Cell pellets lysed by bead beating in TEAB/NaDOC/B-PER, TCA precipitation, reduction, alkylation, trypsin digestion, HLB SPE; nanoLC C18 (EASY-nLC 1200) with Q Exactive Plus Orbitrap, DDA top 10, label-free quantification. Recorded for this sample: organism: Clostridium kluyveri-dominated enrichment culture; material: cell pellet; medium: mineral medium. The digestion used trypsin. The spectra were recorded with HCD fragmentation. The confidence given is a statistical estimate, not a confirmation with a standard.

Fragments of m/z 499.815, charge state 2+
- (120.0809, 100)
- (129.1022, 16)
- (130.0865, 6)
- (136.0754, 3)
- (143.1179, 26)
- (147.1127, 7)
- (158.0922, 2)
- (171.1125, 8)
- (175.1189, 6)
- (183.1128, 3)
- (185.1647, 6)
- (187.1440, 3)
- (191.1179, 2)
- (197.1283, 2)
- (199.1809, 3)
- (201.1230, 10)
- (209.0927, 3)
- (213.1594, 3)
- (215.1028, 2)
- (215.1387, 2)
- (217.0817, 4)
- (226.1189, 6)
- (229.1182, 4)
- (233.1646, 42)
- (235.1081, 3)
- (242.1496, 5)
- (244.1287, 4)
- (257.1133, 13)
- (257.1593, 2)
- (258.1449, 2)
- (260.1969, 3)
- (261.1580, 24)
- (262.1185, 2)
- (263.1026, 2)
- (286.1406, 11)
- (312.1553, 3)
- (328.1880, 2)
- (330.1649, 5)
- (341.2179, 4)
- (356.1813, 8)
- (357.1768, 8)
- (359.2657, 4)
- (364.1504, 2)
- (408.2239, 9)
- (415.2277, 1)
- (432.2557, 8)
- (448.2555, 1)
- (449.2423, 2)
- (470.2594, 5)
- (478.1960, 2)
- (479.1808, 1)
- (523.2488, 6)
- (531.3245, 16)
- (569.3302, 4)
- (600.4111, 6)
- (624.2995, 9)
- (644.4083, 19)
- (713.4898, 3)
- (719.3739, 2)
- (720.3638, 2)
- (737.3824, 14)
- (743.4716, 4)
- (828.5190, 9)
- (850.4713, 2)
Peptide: AVDLGAIVIK
Estimated probability: 85%
Runners-up: other (15%)
PTMs: none; Monoisotopic mass: 997.6172 Da; Bonds covered: 6 of 9; Order not fixed by the main ion series: A1-V2, G5-I7
Peak labels: 129.1022 y1-18 | 130.0865 y1-17 | 143.1179 a2 | 147.1127 y1 | 171.1125 b2 | 258.1449 a3 | 260.1969 y2 | 286.1406 b3 | 359.2657 y3 | 600.4111 y6 | 713.4898 y7 | 828.5190 y8